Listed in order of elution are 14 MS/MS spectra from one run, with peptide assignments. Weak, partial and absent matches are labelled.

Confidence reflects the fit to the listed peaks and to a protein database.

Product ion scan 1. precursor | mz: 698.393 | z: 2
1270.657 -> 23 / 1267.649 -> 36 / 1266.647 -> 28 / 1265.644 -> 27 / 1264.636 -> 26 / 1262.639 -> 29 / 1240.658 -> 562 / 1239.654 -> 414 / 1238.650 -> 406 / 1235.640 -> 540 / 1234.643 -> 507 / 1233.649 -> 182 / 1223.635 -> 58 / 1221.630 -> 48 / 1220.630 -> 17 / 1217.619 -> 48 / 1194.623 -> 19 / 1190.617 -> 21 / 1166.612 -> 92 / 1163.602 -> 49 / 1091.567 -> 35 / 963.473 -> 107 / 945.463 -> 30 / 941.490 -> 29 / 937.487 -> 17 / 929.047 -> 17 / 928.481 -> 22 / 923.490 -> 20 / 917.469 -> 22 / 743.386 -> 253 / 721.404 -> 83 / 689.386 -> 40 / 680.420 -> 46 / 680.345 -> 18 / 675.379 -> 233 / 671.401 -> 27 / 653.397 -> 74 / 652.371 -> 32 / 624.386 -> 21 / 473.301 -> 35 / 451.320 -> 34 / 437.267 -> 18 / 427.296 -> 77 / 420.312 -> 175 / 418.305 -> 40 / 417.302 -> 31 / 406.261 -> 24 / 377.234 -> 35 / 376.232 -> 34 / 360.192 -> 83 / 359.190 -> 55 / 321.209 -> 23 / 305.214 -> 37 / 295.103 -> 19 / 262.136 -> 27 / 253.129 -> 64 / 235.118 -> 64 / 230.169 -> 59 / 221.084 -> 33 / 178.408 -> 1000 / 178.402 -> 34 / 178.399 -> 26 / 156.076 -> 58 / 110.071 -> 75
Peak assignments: nothing assigned
Candidate: unknown
Observed mass: 1394.771 Da

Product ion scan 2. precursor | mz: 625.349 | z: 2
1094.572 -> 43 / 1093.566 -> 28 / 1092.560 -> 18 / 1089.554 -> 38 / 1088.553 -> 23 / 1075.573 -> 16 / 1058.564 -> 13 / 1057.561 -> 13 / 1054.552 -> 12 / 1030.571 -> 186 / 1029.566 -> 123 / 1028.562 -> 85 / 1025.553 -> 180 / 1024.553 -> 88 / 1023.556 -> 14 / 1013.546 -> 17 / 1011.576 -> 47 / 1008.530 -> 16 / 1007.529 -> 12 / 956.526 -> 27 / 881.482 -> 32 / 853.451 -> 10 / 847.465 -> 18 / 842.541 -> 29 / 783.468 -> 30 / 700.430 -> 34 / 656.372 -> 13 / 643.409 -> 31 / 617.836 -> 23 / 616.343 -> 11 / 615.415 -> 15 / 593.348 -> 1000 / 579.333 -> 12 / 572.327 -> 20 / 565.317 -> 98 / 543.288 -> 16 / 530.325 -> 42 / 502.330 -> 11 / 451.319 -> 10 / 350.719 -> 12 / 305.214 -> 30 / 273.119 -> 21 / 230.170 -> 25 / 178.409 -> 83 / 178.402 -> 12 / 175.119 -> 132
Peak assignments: {"y1+": 175.119, "b2+": 530.325, "b3+": 643.409, "b4+": 700.430, "b5+": 847.465, "b7+": 1075.573, "y2-NH3+": 273.119, "y5-CH4SO+": 543.288, "y6-CH4SO+": 656.372, "b5-CH4SO+": 783.468, "b7-CH4SO+": 1011.576, "b7-H2O+": 1057.561, "a2+": 502.330, "a3+": 615.415, "prec-CH4SO++": 593.348, "prec-H2O++": 616.343, "intact tag": 305.214, "b7-H2O+ iso1": 1058.564}
Candidate: (tmtpro)-PQLGM(ox)IDR (prob. 80%)
Observed mass: 1248.683 Da

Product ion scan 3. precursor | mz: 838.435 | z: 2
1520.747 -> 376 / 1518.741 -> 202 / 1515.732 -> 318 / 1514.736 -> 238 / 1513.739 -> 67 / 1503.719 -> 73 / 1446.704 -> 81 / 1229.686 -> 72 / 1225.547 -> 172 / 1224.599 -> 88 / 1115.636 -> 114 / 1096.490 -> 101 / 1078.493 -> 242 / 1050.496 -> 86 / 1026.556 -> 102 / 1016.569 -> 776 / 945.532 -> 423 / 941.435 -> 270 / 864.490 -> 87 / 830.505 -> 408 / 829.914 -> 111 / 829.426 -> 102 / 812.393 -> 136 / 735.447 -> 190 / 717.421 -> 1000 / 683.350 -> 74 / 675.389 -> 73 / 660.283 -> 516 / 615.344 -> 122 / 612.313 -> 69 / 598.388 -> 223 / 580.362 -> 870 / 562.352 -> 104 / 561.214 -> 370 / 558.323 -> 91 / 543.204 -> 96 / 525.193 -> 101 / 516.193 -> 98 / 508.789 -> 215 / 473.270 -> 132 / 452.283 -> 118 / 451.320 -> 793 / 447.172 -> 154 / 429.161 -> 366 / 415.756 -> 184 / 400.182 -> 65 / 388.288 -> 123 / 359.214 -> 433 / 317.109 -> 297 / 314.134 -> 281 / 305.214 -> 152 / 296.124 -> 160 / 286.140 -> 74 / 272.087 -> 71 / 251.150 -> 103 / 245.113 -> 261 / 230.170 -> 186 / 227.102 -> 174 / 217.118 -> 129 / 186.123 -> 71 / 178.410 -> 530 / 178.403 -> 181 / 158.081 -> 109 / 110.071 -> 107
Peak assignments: {"y1+": 451.320, "y2+": 598.388, "y3+": 735.447, "y4+": 864.490, "y7+": 1224.599, "b1+": 452.283, "b2+": 612.313, "b3+": 683.350, "b4+": 812.393, "b5+": 941.435, "b6+": 1078.493, "a6+": 1050.496, "imm(H)": 110.071, "intact tag": 305.214}
Candidate: (tmtpro)-FC(cam)AEEHFK(tmtpro) (prob. 90%)
Elemental formula: C64[13C]14H116N14[15N]4O20S
Organism: Homo sapiens
Observed mass: 1674.855 Da
Order not shown by the fragments: none

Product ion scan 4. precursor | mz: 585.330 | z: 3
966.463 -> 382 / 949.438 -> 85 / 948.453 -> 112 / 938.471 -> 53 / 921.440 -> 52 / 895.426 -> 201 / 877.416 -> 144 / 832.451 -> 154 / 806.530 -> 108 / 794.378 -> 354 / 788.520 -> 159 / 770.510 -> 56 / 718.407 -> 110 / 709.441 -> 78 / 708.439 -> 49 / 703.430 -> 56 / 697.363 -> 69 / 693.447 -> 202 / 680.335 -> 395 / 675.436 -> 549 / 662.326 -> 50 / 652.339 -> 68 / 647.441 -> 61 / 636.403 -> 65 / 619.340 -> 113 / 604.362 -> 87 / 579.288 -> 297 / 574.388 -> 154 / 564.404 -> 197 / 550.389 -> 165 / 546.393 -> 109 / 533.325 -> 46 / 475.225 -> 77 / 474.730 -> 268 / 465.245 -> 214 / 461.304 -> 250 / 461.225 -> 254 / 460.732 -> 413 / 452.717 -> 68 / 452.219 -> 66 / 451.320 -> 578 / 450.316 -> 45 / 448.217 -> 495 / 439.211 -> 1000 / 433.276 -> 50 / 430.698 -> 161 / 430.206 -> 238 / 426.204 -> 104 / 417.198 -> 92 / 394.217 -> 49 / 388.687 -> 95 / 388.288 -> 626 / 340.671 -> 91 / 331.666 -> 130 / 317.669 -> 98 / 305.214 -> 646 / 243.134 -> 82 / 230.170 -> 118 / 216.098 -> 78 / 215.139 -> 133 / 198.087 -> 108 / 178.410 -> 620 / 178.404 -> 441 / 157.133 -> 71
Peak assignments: nothing assigned
Candidate: unknown
Observed mass: 1752.968 Da

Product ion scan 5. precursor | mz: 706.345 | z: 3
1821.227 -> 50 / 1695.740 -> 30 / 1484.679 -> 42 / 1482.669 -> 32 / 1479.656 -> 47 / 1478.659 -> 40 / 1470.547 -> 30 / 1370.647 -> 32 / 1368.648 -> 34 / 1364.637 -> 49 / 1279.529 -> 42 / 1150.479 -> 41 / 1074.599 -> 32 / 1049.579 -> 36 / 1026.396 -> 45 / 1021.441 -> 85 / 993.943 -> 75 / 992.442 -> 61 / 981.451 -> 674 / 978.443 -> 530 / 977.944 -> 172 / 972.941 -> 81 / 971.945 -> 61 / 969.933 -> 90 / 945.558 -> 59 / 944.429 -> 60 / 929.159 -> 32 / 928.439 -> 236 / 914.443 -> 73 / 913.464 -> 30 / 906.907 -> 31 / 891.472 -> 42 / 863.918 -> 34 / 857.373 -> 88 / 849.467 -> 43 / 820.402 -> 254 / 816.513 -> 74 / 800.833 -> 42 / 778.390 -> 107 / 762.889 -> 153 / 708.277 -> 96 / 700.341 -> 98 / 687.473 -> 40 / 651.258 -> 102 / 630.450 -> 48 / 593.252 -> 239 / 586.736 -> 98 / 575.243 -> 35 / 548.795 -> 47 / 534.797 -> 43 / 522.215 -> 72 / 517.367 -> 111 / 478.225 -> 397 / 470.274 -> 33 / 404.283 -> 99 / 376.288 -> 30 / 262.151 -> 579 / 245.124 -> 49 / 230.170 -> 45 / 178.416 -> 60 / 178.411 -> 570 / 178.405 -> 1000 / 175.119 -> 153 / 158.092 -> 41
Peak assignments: {"y1+": 175.119, "y2+": 262.151, "y4+": 478.225, "y5+": 593.252, "y6+": 708.277, "y9+": 1021.441, "y10++": 586.736, "y11++": 651.258, "y14++": 800.833, "y15++": 857.373, "b1+": 404.283, "b2+": 517.367, "b3+": 630.450, "b4+": 687.473, "b5+": 816.513, "b6+": 945.558, "y1-NH3+": 158.092, "y2-NH3+": 245.124, "y5-H2O+": 575.243, "y13-NH3+": 1470.547, "y15-H2O+": 1695.740, "a1+": 376.288, "prec-H2O+++": 700.341}
Candidate: (tmtpro)-VLLGEEEALEDDSESR plus a sodium ion in place of a proton (+21.982 Da), site not determined (prob. 90%)
Organism: Homo sapiens
Observed mass: 2116.013 Da

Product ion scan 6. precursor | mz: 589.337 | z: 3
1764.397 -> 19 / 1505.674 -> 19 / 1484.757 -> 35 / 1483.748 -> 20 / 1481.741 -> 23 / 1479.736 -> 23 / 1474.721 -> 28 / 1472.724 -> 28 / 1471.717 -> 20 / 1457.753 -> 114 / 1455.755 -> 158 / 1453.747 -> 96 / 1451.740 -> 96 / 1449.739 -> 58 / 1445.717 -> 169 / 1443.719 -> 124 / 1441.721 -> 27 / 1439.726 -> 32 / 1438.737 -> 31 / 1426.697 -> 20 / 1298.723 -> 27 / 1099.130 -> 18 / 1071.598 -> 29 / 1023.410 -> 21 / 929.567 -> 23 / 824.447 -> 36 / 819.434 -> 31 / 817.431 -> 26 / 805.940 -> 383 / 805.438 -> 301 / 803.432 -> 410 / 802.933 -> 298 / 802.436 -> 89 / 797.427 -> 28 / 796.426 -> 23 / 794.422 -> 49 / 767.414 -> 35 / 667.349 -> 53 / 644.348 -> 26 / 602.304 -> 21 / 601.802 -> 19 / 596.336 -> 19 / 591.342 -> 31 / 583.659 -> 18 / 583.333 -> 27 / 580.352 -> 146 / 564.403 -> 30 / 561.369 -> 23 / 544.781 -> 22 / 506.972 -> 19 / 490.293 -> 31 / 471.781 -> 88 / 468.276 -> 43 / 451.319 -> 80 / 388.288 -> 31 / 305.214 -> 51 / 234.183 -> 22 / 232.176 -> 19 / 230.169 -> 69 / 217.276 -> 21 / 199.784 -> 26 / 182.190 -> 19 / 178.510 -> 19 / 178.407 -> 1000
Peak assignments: {"y1+": 451.319, "y2+": 564.403, "y5++": 471.781, "y6+": 1071.598, "y8+": 1298.723, "b1+": 468.276, "b2+": 596.336, "b4+": 824.447, "prec-H2O+++": 583.333, "prec-NH3+++": 583.659, "intact tag": 305.214}
Candidate: (tmtpro)-YQVELENLK(tmtpro) plus a sodium ion in place of a proton (+21.982 Da), site not determined (prob. 40%)
Observed mass: 1764.989 Da

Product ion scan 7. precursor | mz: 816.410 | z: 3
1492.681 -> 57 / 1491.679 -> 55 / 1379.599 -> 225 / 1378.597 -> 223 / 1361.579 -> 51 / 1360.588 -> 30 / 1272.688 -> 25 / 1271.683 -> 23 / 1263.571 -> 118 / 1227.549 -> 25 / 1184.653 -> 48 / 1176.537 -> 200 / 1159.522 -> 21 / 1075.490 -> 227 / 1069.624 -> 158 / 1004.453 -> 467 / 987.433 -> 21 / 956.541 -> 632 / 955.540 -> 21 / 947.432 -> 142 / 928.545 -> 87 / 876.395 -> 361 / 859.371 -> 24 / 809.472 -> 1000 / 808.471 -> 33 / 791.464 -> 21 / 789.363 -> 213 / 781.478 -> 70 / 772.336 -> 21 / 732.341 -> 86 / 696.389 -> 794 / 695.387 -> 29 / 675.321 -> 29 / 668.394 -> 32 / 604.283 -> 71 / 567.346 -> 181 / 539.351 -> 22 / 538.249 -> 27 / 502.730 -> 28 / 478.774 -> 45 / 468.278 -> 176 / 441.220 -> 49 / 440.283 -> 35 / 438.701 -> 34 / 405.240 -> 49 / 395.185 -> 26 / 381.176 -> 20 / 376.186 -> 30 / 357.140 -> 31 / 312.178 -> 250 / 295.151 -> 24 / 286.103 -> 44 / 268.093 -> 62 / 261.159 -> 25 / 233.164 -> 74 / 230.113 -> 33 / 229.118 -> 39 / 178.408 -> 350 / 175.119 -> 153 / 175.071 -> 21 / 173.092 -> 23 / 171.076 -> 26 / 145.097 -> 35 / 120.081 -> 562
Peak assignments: {"y1+": 175.119, "y2+": 312.178, "y3+": 441.220, "y4+": 604.283, "y5+": 675.321, "y6+": 732.341, "y7+": 789.363, "y7++": 395.185, "y8+": 876.395, "y8++": 438.701, "y9+": 947.432, "y10+": 1004.453, "y10++": 502.730, "y11+": 1075.490, "y11++": 538.249, "y12+": 1176.537, "y13+": 1263.571, "y14+": 1378.597, "y15+": 1491.679, "b1+": 468.278, "b2+": 567.346, "b3+": 696.389, "b4+": 809.472, "b5+": 956.541, "b6+": 1069.624, "b7+": 1184.653, "b8+": 1271.683, "y2-NH3+": 295.151, "y7-NH3+": 772.336, "y8-NH3+": 859.371, "y10-NH3+": 987.433, "y12-NH3+": 1159.522, "y14-H2O+": 1360.588, "y14-NH3+": 1361.579, "b4-H2O+": 791.464, "a1+": 440.283, "a2+": 539.351, "a3+": 668.394, "a4+": 781.478, "a5+": 928.545, "internal TA-CO": 145.097, "internal TA": 173.092, "internal VE": 229.118, "internal TAG": 230.113, "internal LF-CO": 233.164, "internal LF": 261.159, "internal FLN(deam)": 376.186, "imm(F)": 120.081, "b8+ iso1": 1272.688, "y14+ iso1": 1379.599, "y15+ iso1": 1492.681}
Candidate: (tmtpro)-YVELFLN(deam)STAGASGGAYEHR (prob. 99%)
Elemental formula: C103[13C]7H164N26[15N]2O35
Organism: Homo sapiens
Observed mass: 2446.208 Da
Order not shown by the fragments: none

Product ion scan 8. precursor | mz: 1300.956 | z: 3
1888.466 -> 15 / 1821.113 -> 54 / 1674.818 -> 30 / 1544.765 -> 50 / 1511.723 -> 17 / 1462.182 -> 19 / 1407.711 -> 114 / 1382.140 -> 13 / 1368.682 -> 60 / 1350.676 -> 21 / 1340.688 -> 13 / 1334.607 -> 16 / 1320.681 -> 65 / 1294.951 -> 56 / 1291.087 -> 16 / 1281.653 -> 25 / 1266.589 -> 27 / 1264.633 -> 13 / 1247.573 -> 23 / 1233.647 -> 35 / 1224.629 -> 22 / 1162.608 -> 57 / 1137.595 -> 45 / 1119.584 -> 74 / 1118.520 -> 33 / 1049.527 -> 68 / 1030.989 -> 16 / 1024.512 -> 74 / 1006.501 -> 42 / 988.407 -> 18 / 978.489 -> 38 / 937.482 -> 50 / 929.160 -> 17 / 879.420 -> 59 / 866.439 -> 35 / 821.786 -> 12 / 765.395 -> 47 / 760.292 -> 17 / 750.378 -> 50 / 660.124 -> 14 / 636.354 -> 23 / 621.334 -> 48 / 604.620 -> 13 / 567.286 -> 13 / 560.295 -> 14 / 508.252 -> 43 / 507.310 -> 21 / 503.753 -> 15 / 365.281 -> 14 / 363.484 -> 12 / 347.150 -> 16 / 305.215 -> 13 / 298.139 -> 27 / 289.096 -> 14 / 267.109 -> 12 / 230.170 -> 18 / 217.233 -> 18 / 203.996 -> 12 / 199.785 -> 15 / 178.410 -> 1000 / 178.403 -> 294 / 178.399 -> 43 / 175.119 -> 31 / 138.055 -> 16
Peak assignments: {"y1+": 175.119, "y4+": 508.252, "y5+": 621.334, "y6+": 750.378, "y7+": 879.420, "y8+": 978.489, "y9+": 1049.527, "y10+": 1162.608, "y11+": 1233.647, "y12+": 1320.681, "y13+": 1407.711, "y14+": 1544.765, "y18++": 1030.989, "y23++": 1266.589, "y26++": 1382.140, "b2+": 507.310, "b3+": 636.354, "b4+": 765.395, "b5+": 866.439, "b6+": 937.482, "b7+": 1024.512, "b8+": 1137.595, "b9+": 1224.629, "b10+": 1281.653, "b11+": 1368.682, "b7-H2O+": 1006.501, "b8-H2O+": 1119.584, "b11-H2O+": 1350.676, "a11+": 1340.688, "prec-NH3+++": 1294.951, "internal EH": 267.109, "internal C(cam)Q": 289.096, "internal PAE": 298.139, "intact tag": 305.215}
Candidate: (tmtpro)-TTEETASISGSPAESSC(cam)QVEHSSALAVEELGFER picked at isotope +1 (prob. 99%)
Elemental formula: C156[13C]7H260N42[15N]2O64S
Organism: Homo sapiens
Observed mass: 3899.846 Da (M+1 peak)
Order not shown by the fragments: T1-T2, P12-S16, C17-E20, G31-E33

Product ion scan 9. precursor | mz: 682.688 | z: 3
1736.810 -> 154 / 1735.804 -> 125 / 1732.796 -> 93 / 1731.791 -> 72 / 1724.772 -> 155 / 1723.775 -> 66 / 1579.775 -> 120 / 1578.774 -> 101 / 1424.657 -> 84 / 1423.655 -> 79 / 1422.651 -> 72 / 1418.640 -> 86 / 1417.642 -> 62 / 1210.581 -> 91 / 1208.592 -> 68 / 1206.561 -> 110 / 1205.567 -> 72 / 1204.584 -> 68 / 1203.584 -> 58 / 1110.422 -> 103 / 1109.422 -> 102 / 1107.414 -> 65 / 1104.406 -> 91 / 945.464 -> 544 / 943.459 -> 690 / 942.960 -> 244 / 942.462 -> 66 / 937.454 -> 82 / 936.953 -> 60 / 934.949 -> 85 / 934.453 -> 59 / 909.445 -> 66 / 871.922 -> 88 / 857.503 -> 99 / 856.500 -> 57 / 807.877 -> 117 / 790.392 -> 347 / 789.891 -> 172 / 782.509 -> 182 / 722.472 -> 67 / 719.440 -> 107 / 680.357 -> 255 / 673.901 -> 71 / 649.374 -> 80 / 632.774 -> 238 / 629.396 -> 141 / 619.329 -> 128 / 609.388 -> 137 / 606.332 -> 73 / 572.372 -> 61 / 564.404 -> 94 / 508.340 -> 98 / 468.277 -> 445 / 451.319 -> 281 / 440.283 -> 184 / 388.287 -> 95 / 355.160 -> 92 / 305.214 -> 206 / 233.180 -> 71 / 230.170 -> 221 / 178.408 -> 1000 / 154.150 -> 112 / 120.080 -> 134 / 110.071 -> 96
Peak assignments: {"y1+": 451.319, "y2+": 564.404, "y4+": 782.509, "y8++": 619.329, "y11+": 1578.774, "y11++": 789.891, "b1+": 468.277, "b3+": 680.357, "a1+": 440.283, "imm(F)": 120.080, "intact tag": 305.214, "y11+ iso1": 1579.775}
Candidate: (tmtpro)-YPDENGFDAFLK(tmtpro) and a sodium ion in place of a proton (+21.982 Da), position not fixed by the fragments (prob. 90%)
Organism: Homo sapiens
Observed mass: 2045.042 Da

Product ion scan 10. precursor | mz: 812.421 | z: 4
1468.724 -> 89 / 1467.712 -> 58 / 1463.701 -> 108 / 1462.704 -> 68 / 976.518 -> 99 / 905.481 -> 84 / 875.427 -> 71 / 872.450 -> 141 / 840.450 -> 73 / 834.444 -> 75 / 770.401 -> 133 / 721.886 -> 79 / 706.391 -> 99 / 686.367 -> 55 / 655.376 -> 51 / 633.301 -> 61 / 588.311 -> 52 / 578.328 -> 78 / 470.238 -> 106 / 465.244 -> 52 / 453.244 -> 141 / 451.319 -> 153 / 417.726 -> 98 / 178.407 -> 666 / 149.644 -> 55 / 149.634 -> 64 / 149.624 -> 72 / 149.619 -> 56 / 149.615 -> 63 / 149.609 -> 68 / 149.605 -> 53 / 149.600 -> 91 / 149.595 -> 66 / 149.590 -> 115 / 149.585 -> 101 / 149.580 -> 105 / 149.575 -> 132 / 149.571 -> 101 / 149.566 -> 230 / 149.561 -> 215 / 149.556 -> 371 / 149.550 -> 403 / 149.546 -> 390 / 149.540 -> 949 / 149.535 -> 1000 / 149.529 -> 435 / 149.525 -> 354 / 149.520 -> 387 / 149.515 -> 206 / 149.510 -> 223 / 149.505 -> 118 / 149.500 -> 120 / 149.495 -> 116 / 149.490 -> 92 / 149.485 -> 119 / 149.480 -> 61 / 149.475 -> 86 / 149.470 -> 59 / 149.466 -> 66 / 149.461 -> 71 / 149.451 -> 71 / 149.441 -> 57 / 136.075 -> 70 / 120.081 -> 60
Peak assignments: {"y1+": 451.319, "y3+": 655.376, "y4+": 770.401, "y12++": 872.450, "b1+": 465.244, "b2+": 578.328, "b3+": 706.391, "b4+": 834.444, "b5+": 905.481, "b6+": 976.518, "y12-CH4SO++": 840.450, "imm(F)": 120.081, "imm(Y)": 136.075}
Candidate: (tmtpro)-C(cam)LQQAAQANDVPPFQYIEVN(deam)GM(ox)K(tmtpro) (prob. 85%)
Elemental formula: C130[13C]14H226N32[15N]4O44S2
Organism: Homo sapiens
Observed mass: 3245.655 Da
Order not shown by the fragments: Q7-V11, P12-V19, G21-M22

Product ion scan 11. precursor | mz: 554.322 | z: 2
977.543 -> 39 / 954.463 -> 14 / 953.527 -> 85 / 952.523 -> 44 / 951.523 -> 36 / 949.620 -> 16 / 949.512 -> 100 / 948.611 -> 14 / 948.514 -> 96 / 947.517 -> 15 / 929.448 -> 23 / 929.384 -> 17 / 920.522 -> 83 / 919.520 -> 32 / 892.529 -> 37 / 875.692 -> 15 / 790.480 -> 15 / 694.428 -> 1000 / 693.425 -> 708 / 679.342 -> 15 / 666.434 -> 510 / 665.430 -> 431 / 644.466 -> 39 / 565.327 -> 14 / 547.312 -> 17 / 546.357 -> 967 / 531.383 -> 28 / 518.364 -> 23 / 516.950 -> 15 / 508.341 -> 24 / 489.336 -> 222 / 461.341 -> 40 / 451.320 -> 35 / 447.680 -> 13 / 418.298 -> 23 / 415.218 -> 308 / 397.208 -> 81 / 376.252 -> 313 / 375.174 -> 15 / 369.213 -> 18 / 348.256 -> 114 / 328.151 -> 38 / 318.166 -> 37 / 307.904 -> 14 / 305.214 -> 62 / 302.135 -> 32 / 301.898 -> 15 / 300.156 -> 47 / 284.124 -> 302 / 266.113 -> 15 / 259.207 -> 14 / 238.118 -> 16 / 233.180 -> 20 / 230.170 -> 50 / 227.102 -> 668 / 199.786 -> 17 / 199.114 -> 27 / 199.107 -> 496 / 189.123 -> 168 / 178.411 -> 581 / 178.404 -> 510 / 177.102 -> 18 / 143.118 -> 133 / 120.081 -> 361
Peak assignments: {"y2+": 189.123, "y3+": 318.166, "y4+": 415.218, "b1+": 376.252, "b2+": 489.336, "b3+": 546.357, "b4+": 693.425, "b5+": 790.480, "b6+": 919.520, "y3-H2O+": 300.156, "y4-H2O+": 397.208, "a1+": 348.256, "a2+": 461.341, "a3+": 518.364, "a4+": 665.430, "internal PEG-H2O": 266.113, "internal PEG": 284.124, "imm(F)": 120.081, "intact tag": 305.214}
Candidate: (tmtpro)-ALGFPEGL (prob. 99%)
Elemental formula: C46[13C]7H83N9[15N]2O14
Organism: Homo sapiens
Observed mass: 1106.629 Da
Order not shown by the fragments: G7-L8

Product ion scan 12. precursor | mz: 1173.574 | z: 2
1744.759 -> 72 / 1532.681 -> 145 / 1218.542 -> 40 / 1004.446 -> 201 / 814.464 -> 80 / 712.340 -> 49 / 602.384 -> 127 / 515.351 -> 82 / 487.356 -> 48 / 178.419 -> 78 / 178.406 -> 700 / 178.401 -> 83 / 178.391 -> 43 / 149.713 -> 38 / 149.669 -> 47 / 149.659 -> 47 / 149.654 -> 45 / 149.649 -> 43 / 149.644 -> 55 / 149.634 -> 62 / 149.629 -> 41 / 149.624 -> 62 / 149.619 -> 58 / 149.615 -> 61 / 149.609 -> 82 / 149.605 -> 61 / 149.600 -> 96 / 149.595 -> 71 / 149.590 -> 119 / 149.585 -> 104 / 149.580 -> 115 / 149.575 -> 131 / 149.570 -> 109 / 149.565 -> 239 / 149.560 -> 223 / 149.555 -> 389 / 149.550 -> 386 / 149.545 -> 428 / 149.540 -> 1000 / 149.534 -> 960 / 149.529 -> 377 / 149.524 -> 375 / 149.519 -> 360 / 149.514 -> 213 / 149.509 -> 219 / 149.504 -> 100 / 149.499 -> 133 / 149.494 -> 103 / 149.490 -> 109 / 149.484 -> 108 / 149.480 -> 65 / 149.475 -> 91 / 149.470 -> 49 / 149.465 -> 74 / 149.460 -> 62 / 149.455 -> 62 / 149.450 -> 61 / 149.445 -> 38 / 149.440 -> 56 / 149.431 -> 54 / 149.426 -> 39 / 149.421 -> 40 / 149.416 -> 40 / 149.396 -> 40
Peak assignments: {"y5+": 712.340, "y7+": 1004.446, "y9+": 1218.542, "y11+": 1532.681, "y13+": 1744.759, "b2+": 515.351, "b3+": 602.384, "b5+": 814.464, "a2+": 487.356}
Candidate: (tmtpro)-PLSPDWQVDYESYTWR (prob. 75%)
Observed mass: 2345.133 Da

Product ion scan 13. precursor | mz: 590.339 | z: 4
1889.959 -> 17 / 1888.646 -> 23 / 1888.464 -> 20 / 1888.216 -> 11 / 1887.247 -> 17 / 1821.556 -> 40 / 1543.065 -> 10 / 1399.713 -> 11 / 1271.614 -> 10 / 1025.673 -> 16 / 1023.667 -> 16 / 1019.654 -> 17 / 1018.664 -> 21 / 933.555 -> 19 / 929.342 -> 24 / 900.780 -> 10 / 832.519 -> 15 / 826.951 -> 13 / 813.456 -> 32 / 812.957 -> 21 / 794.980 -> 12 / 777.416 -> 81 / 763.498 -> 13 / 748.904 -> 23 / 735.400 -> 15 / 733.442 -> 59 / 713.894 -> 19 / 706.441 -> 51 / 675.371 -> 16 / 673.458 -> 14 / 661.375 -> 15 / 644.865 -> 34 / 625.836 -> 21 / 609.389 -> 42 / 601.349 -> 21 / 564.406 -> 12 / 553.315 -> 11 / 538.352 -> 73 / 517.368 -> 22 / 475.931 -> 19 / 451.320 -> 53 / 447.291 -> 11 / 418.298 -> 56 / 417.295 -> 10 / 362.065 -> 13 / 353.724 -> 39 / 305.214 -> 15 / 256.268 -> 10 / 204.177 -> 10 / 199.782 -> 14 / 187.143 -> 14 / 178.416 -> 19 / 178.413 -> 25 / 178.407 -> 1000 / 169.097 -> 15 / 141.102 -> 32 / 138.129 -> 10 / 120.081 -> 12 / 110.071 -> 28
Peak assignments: nothing assigned
Candidate: unassigned
Observed mass: 2357.327 Da

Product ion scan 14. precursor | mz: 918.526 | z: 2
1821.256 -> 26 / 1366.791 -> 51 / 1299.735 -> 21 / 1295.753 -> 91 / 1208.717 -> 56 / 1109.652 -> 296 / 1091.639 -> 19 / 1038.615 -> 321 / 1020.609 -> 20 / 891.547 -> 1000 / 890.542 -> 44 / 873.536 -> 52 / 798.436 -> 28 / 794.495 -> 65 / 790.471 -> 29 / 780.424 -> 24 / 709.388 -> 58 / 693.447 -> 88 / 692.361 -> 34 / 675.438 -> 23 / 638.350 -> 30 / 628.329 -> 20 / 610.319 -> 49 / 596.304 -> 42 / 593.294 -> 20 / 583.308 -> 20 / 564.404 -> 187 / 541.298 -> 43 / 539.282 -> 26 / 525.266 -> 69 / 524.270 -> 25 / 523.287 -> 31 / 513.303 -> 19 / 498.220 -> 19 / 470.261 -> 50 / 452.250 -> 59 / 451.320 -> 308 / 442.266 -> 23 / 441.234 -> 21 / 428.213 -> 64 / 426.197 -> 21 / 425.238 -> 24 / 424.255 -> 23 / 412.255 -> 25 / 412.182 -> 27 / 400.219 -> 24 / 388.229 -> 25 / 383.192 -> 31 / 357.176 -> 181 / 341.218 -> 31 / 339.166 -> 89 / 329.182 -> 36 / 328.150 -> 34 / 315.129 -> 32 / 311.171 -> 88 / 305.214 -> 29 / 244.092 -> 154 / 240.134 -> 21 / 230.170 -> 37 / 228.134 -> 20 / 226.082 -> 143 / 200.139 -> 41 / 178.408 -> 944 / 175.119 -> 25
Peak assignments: {"y1+": 451.320, "y2+": 564.404, "y3+": 693.447, "y4+": 794.495, "y5+": 891.547, "y6+": 1038.615, "y7+": 1109.652, "y8+": 1208.717, "y9+": 1295.753, "y10+": 1366.791, "b2+": 244.092, "b3+": 357.176, "b4+": 470.261, "b5+": 541.298, "b6+": 628.329, "b8+": 798.436, "y3-H2O+": 675.438, "y5-H2O+": 873.536, "y6-H2O+": 1020.609, "y7-H2O+": 1091.639, "b2-H2O+": 226.082, "b3-H2O+": 339.166, "b4-H2O+": 452.250, "b5-H2O+": 523.287, "b5-NH3+": 524.270, "b6-H2O+": 610.319, "b7-H2O+": 709.388, "b8-H2O+": 780.424, "a3+": 329.182, "a4+": 442.266, "a5+": 513.303, "internal NI-CO": 200.139, "internal NI": 228.134, "internal PTE": 328.150, "internal NIL": 341.218, "internal NILA": 412.255, "internal PTEI": 441.234, "intact tag": 305.214}
Candidate: ENILASVAFPTEIK(tmtpro) (prob. 99%)
Elemental formula: C78[13C]7H139N17[15N]2O25
Organism: Homo sapiens
Observed mass: 1835.037 Da
Order not shown by the fragments: E1-N2

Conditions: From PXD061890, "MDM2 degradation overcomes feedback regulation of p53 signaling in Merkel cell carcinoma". The sample was sourced from Homo sapiens. Enzyme used for proteolysis: trypsin. Note that the data were acquired on Orbitrap Fusion Lumos with HCD fragmentation.